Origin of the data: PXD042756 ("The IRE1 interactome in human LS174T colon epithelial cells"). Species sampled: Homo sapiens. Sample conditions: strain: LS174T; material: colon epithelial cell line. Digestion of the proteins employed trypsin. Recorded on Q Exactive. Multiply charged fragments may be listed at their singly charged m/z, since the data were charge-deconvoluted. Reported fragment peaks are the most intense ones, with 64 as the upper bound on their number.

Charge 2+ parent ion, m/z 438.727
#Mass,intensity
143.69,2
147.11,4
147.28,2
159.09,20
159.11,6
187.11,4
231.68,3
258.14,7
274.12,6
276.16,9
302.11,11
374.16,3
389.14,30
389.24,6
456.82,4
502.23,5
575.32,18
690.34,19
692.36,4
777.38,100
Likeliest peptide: VSDWLEK [almost certain]
Chemical formula: C40H61N9O13 | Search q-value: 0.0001 | Protein: Serine/threonine-protein kinase/endoribonuclease IRE2 (ERN2, Q76MJ5) | Neutral mass: 875.439 Da | Residues whose order the peaks leave open: none
Explained peaks: y1 (147.11), W immonium (159.09), a2 (159.11), b2 (187.11), y2-H2O (258.14), int. DW-CO (274.12), y2 (276.16), int. DW (302.11), int. SDW (389.14), y3 (389.24), int. SDWL (502.23), y4 (575.32), y5 (690.34), y6 (777.38)